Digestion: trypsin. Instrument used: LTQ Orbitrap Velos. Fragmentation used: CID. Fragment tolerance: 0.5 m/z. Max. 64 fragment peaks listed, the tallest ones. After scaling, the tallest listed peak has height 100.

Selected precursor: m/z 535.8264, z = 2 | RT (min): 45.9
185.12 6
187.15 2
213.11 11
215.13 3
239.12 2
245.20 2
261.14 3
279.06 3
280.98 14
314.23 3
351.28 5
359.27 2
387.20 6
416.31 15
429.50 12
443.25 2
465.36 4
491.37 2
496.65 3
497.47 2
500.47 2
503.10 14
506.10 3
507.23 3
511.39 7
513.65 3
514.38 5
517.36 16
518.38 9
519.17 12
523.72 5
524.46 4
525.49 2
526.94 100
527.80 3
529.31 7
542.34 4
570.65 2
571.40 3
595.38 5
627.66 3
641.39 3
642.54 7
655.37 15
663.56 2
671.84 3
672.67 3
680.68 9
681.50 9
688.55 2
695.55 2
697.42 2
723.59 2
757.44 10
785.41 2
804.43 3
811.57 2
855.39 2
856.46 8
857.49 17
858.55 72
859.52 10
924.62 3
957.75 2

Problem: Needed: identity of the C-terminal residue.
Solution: Lysine, K.

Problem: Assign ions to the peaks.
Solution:
185.12: a2
213.11: b2
314.23: b3
416.31: y4
429.50: b4
511.39: y5-H2O
524.46: b5-H2O
526.94: precursor-H2O++
529.31: y5
542.34: b5
642.54: y6
655.37: b6
757.44: y7
858.55: y8
859.52: y8 isotope
924.62: b9

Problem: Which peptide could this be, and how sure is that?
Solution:
1. IVTDIIPATK (prob. 99%)

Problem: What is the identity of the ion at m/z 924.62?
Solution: That's b9 at m/z 924.62, in other words the first 9 residues (IVTDIIPAT), charge 1+.

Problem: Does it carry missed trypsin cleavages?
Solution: No missed sites.

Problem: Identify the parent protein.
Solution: Multifunctional fusion protein (msrAB, Q185V3), residues 128 to 137.

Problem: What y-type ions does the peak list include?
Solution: y4, y5, y6, y7 and y8.